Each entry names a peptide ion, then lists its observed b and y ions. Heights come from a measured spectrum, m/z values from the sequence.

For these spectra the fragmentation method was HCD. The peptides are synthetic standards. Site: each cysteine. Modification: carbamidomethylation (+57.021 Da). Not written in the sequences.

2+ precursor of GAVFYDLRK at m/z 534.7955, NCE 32
129.066	9	b2
147.113	20	y1
228.134	57	b3
303.214	6	y2
347.698	7	y5^2
375.203	6	b4
416.298	74	y3
421.232	40	y6^2
470.766	26	y7^2
506.285	8	y8^2
531.325	50	y4
538.266	1	b5
694.388	89	y5
841.457	100	y6
922.478	4	b8
940.525	14	y7

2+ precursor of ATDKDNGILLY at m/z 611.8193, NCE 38
173.092	9	b2
182.081	91	y1
288.119	2	b3
295.165	57	y2
351.656	3	b7^2
416.214	7	b4
531.241	27	b5
645.284	10	b6
702.305	100	b7
815.389	85	b8
928.473	36	b9
1041.557	4	b10

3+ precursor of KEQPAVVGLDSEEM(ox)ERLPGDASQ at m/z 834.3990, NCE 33
147.076	100	y1
234.108	47	y2
258.145	8	b2
386.203	28	b3
554.293	8	b5
574.247	49	y6
653.362	24	b6
687.331	6	y7
752.430	19	b7
809.452	11	b8
843.432	14	y8
907.933	10	b16^2
964.475	8	b17^2
1037.563	10	b10
1099.026	9	b20^2
1124.595	7	b11

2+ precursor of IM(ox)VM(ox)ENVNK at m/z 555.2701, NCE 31
147.113	12	y1
261.127	52	b2
261.156	27	y2
360.195	9	b3
360.224	3	y3
375.676	2	y6^2
425.210	7	y7^2
474.267	13	y4
498.728	20	y8^2
507.231	5	b4
603.310	21	y5
636.273	3	b5
750.345	43	y6
849.413	100	y7
996.449	21	y8

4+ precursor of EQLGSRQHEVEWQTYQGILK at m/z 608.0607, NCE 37
147.113	100	y1
187.144	13	y3^2
258.108	28	b2
260.197	62	y2
430.302	44	y4
515.246	12	b5
533.257	62	b9^2
558.361	31	y5
582.791	28	b10^2
647.313	69	b11^2
721.424	44	y6
799.406	17	b7
822.472	49	y7
936.465	15	b8